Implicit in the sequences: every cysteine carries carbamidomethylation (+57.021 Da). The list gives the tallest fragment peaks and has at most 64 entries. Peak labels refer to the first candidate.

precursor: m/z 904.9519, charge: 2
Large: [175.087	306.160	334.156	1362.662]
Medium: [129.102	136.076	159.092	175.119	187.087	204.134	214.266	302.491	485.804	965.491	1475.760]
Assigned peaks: 204.134 (y(2) +GK), 965.491 (y(9)), 1362.662 (y(12) +SYF), 1475.760 (y(13) +I), 334.156 (b(2) +FW), 129.102 (y(1)-18), 306.160 (a(2)), 136.076 (Imm-Y), 159.092 (Imm-W)
Top hit: FWISYFDAGEYLLGK (fairly confident)
Mods: none
Theoretical neutral mass: 1807.8821 Da
Bonds covered: 4 of 14
Precursor neutral mass: 1807.889 Da
Order not fixed by the main ion series: F1-W2, S4-F6, D7-L13, G14-K15

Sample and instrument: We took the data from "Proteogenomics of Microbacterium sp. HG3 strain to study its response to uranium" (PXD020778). Sample source (organism): Microbacterium sp. Recorded for this sample: strain: HG3. The protein sample was treated with trypsin for digestion. For these measurements the instrument was Q Exactive HF.